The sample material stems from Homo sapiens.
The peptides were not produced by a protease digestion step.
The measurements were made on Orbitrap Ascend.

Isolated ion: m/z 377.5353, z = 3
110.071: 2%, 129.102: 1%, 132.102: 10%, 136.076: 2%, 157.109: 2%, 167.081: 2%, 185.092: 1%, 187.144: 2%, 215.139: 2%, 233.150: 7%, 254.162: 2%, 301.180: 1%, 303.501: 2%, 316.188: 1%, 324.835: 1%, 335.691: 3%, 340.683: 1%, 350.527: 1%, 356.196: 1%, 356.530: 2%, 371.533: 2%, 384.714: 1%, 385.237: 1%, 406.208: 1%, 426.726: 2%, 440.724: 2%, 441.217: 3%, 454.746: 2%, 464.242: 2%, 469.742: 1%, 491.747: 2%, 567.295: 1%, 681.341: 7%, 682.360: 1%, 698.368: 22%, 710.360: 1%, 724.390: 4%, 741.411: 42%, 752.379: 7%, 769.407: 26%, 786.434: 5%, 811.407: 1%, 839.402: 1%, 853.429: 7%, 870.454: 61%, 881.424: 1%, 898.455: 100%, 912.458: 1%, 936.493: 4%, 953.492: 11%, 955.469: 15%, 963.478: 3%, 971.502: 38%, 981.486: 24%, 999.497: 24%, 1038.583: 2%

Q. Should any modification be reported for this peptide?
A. No, none.

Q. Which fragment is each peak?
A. 132.102 y1 +L, 233.150 y2 +T, 254.162 b2 +RP, 698.368 b6, 769.407 b7 +A, 898.455 b8 +E, 999.497 b9 +T, 215.139 y2-H2O, 567.295 b5-NH3, 681.341 b6-NH3, 340.683 b6-H2O++, 752.379 b7-NH3, 881.424 b8-NH3, 440.724 b8-H2O++, 441.217 b8-NH3++, 981.486 b9-H2O, 741.411 a7, 870.454 a8, 971.502 a9, 371.533 prec-H2O+++

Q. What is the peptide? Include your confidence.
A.
- RPRSSNAETL	0.99

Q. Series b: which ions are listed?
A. b2, b6, b7, b8 and b9.

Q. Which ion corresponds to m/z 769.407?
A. What appears at m/z 769.407 is b7, namely the first 7 residues (RPRSSNA), charge 1+.

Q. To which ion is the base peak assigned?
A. m/z 898.455: b8, the first 8 residues (RPRSSNAE), charge 1+.

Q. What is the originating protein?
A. Proteasome activator complex subunit 3 (PSME3, P61289), residues 244 to 253.